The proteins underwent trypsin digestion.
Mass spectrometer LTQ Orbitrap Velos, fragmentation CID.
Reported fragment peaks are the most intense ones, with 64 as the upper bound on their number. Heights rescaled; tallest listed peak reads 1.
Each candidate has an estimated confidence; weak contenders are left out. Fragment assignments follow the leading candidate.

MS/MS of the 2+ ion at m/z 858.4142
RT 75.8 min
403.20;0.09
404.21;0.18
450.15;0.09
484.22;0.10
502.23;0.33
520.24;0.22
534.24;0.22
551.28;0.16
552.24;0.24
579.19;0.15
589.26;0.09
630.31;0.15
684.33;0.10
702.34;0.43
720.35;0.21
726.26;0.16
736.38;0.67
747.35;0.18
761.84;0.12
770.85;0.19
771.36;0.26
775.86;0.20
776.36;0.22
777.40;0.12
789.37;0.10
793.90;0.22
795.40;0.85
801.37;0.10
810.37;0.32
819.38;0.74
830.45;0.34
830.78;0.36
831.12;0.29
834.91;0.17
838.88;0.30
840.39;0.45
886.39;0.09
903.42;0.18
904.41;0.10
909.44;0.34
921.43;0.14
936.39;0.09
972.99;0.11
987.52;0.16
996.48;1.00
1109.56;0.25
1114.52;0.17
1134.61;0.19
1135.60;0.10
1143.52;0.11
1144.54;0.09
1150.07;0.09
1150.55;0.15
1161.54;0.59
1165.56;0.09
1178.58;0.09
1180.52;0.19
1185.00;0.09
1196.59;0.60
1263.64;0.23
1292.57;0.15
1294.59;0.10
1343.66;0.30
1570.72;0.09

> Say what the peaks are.
404.21 y4 | 551.28 y5 | 795.40 y7 | 909.44 y8 | 996.48 y9 | 1109.56 y10 | 1196.59 y11 | 1343.66 y12 | 736.38 y13²⁺ | 793.90 y14²⁺ | 520.24 b4 | 720.35 b6 | 921.43 b8 | 777.40 y7-H2O | 1178.58 y11-H2O | 502.23 b4-H2O | 589.26 b5-H2O | 702.34 b6-H2O | 789.37 b7-H2O | 903.42 b8-H2O | 904.41 b8-NH3 | 776.36 b14-H2O²⁺

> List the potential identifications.
EDKFSISNPFFGAEK, very high, 99%

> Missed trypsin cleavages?
Uncut after K3; total 1.

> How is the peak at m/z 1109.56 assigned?
m/z 1109.56: y10, the last 10 residues (ISNPFFGAEK), charge 1+.